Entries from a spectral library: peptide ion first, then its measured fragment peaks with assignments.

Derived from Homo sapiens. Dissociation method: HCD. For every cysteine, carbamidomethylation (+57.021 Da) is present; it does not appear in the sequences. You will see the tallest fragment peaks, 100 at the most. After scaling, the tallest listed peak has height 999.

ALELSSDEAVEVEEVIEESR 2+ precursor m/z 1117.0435
101.768	116
117.451	156
118.581	163
141.419	125
142.149	162
142.644	148
143.334	130
151.205	120
153.093	141
157.134	400 <a2>
162.872	138
166.711	254
185.128	956 <b2>
189.444	157
213.213	169
215.714	141
216.045	136
243.134	202 <LE internal>
258.521	185
262.150	371 <y2>
278.563	136
297.339	143
314.171	607 <b3>
326.654	125
344.203	133
378.508	164
416.901	158
462.773	171
467.104	138
520.237	254 <y4>
597.678	141
605.092	135
633.321	427 <y5>
724.291	169
732.391	240 <y6>
753.411	188
799.411	160
823.370	146
861.436	315 <y7>
916.498	170
989.348	145
990.472	500 <y8>
1089.541	459 <y9>
1218.580	999 <y10>
1259.627	160
1317.656	699 <y11>
1388.693	471 <y12>
1445.594	162
1517.934	160
1596.319	152
1632.733	201
1633.789	215
1644.561	200
1720.765	177
1749.094	138
1752.264	190
1813.967	174
1996.968	149
Estimated confidence: confident, 99%

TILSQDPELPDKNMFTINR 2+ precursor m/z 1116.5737
101.072	114 <immonium Q>
110.072	95
120.081	121 <immonium F>
129.103	168
136.076	163
138.055	82
147.113	87
171.113	100
173.129	124 <LS-CO internal>
175.119	358 <y1>
186.088	143
187.145	407 <a2>
199.181	118 <IL-CO internal>
201.124	285 <LS internal>
215.140	549 <b2>
216.099	134 <SQ internal>
219.134	77
227.103	148 <PE internal>
227.176	111 <IL internal>
228.135	46 <IN internal>
244.093	194 <QD internal>
245.162	73
286.140	155
289.162	120 <y2>
328.223	244 <b3>
329.183	106 <LSQ internal>
331.126	190 <SQD internal>
340.187	103 <PEL internal>
341.183	103 <PDK internal>
341.219	92
356.194	80
361.183	68
386.204	100
399.226	81
415.256	72 <b4>
426.198	46
433.243	94
443.226	71
444.210	369 <LSQD internal>
482.261	91
500.271	127
503.296	96 <y4>
574.321	106
618.317	46 <y10²⁺>
621.325	97
628.344	149
650.363	100 <y5>
658.341	258 <b6>
673.388	73
674.858	155 <y11²⁺>
770.380	96
770.880	113
779.384	125
787.905	794 <y13²⁺>
792.384	82
800.401	79
800.733	73
845.418	122 <y14²⁺>
857.426	99
857.930	135
863.414	86
884.437	110 <b8>
895.450	168 <y7>
901.440	75
909.450	77 <y15²⁺>
952.964	184 <y16²⁺>
966.458	71
979.514	74 <b9-H2O>
997.520	80 <b9>
1009.506	256 <y17²⁺>
1023.547	308 <y8>
1070.568	204
1095.553	44
1098.547	89
1099.562	106
1100.546	82
1107.041	51
1107.557	192
1199.600	134
1218.651	281
1219.671	144
1220.653	76
1235.624	999 <y10>
1254.579	79
1255.586	84
1329.647	44
1341.617	91
1348.711	145 <y11>
1387.708	129
1439.138	82
1454.696	117
1557.772	137 <y13-NH3>
1574.806	908 <y13>
1576.820	891
1656.831	87
1657.835	166
1687.909	241
1688.908	290
1689.847	235 <y14>
1818.886	45
Estimated confidence: confident, 99%

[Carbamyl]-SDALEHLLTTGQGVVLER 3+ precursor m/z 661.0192
103.660	50
104.044	56
105.551	53
109.356	41
111.566	46
112.013	45
113.060	44
114.762	48
116.884	52
117.905	44
118.471	53
129.128	45
131.046	77 <b1>
136.056	50
138.220	43
142.401	45
142.839	51
166.727	100
169.653	55
170.405	50
173.002	48
183.382	51
185.067	53
186.087	66 <GQ internal>
203.066	60
212.103	52
212.561	53
228.061	72 <b2-H2O>
248.520	49
267.109	89 <EH internal>
287.134	89 <y2-NH3>
304.162	141 <y2>
317.109	240 <b3>
320.308	56
391.730	95 <y7-H2O²⁺>
417.246	298 <y3>
485.719	49
490.684	60
516.314	728 <y4>
543.149	56
547.763	50
553.777	83 <b10-H2O²⁺>
575.307	59
615.385	182 <y5>
637.653	71
643.262	52
672.404	999 <y6>
684.336	99
689.571	47
694.798	57
696.296	155 <b6>
706.368	61
755.346	49
760.344	61
766.377	68
800.464	228 <y7>
801.456	77
806.700	50
809.378	381 <b7>
838.894	68
857.487	347 <y8>
872.921	52
909.443	61
922.466	361 <b8>
958.529	147 <y9>
960.827	67
1005.497	142 <b9-H2O>
1023.503	83 <b9>
1024.517	88
1059.588	77 <y10>
1071.528	61
1088.537	80
1155.895	82
1156.196	68
1163.563	61 <b11-H2O>
1165.077	106
1176.568	49
1182.575	63
1276.093	57
1337.656	59
1366.662	86 <b13>
1458.391	62
1472.766	60
1499.235	71
1623.112	68
1967.710	58
Estimated confidence: confident, 99%

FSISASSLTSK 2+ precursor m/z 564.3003
110.072	35
120.081	435 <immonium F>
129.102	32 <y1-H2O>
136.076	20
147.113	37 <y1>
157.134	11
159.077	11 <SA internal>
162.091	60
173.128	80 <SI-CO internal>
183.113	10 <SI-H2O internal>
201.123	94 <SI internal>
207.093	12
207.112	289 <a2>
217.097	47 <b2-H2O>
234.144	54 <y2>
235.107	293 <b2>
270.144	17
272.171	15
284.008	43
288.203	48
313.027	16
330.179	91 <b3-H2O>
335.192	128 <y3>
341.181	22
344.912	36
357.154	13
375.164	16
390.211	13
400.221	13
410.204	10
428.215	17
435.225	12 <b4>
447.249	16 <y9²⁺>
448.278	21 <y4>
464.958	14
465.959	16
492.264	36
520.992	16
529.261	15
535.307	58 <y5>
542.322	12
546.294	11
622.339	207 <y6>
652.311	14
675.375	14
693.375	267 <y7>
701.389	32
705.385	14
739.446	20
762.395	88 <y8-H2O>
780.408	999 <y8>
843.410	13
875.483	21 <y9-H2O>
886.465	36
893.491	345 <y9>
962.512	21 <y10-H2O>
980.528	205 <y10>
1147.068	12
Estimated confidence: confident, 99%

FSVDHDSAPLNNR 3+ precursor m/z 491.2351
101.072	55
103.055	51
104.053	39
110.072	266 <immonium H>
115.087	33
116.071	30
117.066	28
120.081	999 <immonium F>
127.087	30
129.103	323
130.087	75
136.076	218
141.103	49 <AP-CO internal>
143.118	31
145.061	48
147.113	109
155.082	32
157.098	54
157.134	56
158.093	41 <y1-NH3>
162.091	34
169.098	45 <AP internal>
173.129	42
175.119	180 <y1>
181.098	66
183.150	88 <PL-CO internal>
185.129	40
185.166	50
187.108	32 <SV internal>
198.124	29
199.108	44
201.123	45
207.113	115 <a2>
209.093	87
211.145	34 <PL internal>
212.104	44
221.332	69
225.099	32 <DH-CO internal>
226.119	47
232.141	33
235.108	59 <b2>
235.145	44
244.128	48
244.166	75
253.094	117 <DH internal>
272.136	29 <y2-NH3>
283.145	28
288.204	69
307.175	166 <y5²⁺>
328.167	42
357.250	38
360.200	44
368.121	52 <DHD internal>
386.180	33 <y3-NH3>
403.206	207 <y3>
411.200	30
414.272	106
416.188	30
427.712	64
436.232	72
467.191	31 <VDHD internal>
468.276	45
482.275	29
483.234	164
512.253	79 <y9²⁺>
516.290	222 <y4>
520.261	35
523.266	60
554.223	78
564.292	39
569.765	36 <y10²⁺>
574.303	173
585.282	30
596.314	39 <y5-NH3>
610.296	177 <y11-H2O²⁺>
613.343	459 <y5>
616.312	65
619.299	37 <y11²⁺>
641.254	32
648.316	37
653.812	29 <y12-H2O²⁺>
662.817	145 <y12²⁺>
673.319	32
683.317	41
684.382	57 <y6>
694.280	36
701.291	35 <b6>
712.292	36
737.366	447
757.367	64
770.315	43 <b7-H2O>
771.412	145 <y7>
788.322	56 <b7>
795.384	44
814.385	30
836.435	68
841.350	41 <b8-H2O>
859.359	77 <b8>
886.440	145 <y8>
893.456	42
Estimated confidence: confident, 99%